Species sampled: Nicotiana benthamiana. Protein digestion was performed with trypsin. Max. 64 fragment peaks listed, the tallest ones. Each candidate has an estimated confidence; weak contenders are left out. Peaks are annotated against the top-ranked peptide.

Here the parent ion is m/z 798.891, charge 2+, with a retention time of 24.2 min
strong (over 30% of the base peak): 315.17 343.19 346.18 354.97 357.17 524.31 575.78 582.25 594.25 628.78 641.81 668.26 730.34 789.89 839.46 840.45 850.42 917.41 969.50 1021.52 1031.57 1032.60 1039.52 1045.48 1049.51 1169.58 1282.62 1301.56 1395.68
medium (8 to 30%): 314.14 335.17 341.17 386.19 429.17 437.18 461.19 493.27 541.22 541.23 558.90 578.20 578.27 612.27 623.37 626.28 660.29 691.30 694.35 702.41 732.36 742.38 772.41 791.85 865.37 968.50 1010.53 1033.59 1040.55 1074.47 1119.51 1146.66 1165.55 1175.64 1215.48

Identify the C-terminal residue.
K (lysine).

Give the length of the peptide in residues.
Peptide length = 14 residues.

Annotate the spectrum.
524.31  y4
623.37  y5 +V
839.46  y7 +SE
968.50  y8 +E
1039.52  y9 +A
1282.62  y11 +NE
641.81  y11(2+)
1395.68  y12 +L
315.17  b3 +NSL
1021.52  y9-18
575.78  y10-18(2+)
541.22  b5-17
612.27  b6-17
789.89  parent-18(2+)
357.17  LNE internal

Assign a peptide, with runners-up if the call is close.
NSLNEAESEVTYLK
Conf.: 99%

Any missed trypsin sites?
It has none.

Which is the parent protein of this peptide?
WEB family protein At3g02930, chloroplastic (LOC104226185, A0A1U7WQ77, Nicotiana sylvestris), residues 714 to 727; number of other genes with the same peptide: 2.

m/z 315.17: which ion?
The peak at m/z 315.17 is the ion b3, which here means the first 3 residues (NSL), charge 1+.